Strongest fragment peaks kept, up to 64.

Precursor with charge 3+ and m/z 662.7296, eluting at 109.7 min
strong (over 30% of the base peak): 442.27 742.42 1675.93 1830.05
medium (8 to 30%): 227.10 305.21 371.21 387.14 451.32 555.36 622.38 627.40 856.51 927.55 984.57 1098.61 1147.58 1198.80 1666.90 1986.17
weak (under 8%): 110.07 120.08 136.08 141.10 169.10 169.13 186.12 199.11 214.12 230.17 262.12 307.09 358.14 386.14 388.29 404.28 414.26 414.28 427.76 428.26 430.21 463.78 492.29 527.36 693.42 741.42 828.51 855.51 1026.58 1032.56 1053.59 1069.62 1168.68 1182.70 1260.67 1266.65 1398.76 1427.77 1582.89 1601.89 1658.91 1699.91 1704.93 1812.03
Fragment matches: tag ion (305.21) | b1+ (404.28) | y1+ (451.32) | y7+ (1069.62) | y8+ (1182.70) | y12+ (1582.89) | parent+ (1986.17)
Peptide call: [TMTpro]-VIASELGSLPELK[TMTpro] with a sodium ion in place of a proton (+21.982 Da) (unlocalised) (prob. 0.40); anything else (prob. 0.60)

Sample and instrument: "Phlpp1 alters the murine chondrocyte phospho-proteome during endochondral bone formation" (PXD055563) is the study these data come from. Sample origin: Mus musculus. Experimental condition: material: chondrocytes; extract: total protein (unenriched); fraction: 10. Proteins were cut into peptides with trypsin. The mass spectrometer was Orbitrap Fusion Lumos.